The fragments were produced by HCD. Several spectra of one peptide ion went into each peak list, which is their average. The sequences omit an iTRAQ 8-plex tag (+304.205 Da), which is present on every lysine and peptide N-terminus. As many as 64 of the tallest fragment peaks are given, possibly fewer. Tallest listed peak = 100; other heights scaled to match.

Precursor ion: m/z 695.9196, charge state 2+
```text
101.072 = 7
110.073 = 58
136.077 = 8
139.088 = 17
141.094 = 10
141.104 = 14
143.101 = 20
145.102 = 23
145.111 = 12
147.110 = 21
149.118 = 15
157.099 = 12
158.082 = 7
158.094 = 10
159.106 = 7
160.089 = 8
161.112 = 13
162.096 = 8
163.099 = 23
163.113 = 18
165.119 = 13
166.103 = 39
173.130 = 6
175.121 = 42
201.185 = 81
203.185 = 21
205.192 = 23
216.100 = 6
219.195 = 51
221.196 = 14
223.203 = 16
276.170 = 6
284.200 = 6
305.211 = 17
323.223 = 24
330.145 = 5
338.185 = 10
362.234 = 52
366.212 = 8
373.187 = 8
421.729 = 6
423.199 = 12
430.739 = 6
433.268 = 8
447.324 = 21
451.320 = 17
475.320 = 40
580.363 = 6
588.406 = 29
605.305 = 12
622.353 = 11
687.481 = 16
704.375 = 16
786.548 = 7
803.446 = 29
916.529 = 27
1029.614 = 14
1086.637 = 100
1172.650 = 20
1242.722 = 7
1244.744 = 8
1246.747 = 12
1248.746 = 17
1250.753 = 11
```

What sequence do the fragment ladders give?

The neutral mass is 1389.825 Da for the 2+ precursor at m/z 695.9196.

y series | from C-terminus | start H2O + H+ (19.018):
y1 175.121: +156.103 = R
y2 276.170: +101.049 = T
y(n) 605.305: +329.135 = an unresolved gap
y(n) 704.375: +99.070 = V
y(n) 803.446: +99.071 = V
y(n) 916.529: +113.083 = L/I
y(n) 1029.614: +113.085 = L/I
From the end of the y ladder to the whole peptide (MH+): 361.22 = G with the terminal +304.21

We read the b series from the N-terminus, starting from a proton (1.007):
b1 362.234: +361.227 = G with the terminal +304.21
b2 475.320: +113.086 = L/I
b3 588.406: +113.086 = L/I
b4 687.481: +99.075 = V
b5 786.548: +99.067 = V

Putting the steps together: GLLVV{329.135}TR. This is not a full sequence. Each L may be isoleucine.

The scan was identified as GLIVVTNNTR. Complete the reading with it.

329.135 = TNN (calculated 329.134)
The peptide's calculated mass is 1389.825 Da.

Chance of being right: 99%
Assigned peaks: y1 (175.121), y2 (276.170), y5 (605.305), y6 (704.375), y7 (803.446), y8 (916.529), y9 (1029.614), b1 (362.234), b2 (475.320), b3 (588.406), b4 (687.481), b5 (786.548), y1-NH3 (158.094), y3-NH3 (373.187), a2 (447.324), internal TNN (330.145), whole tag (305.211)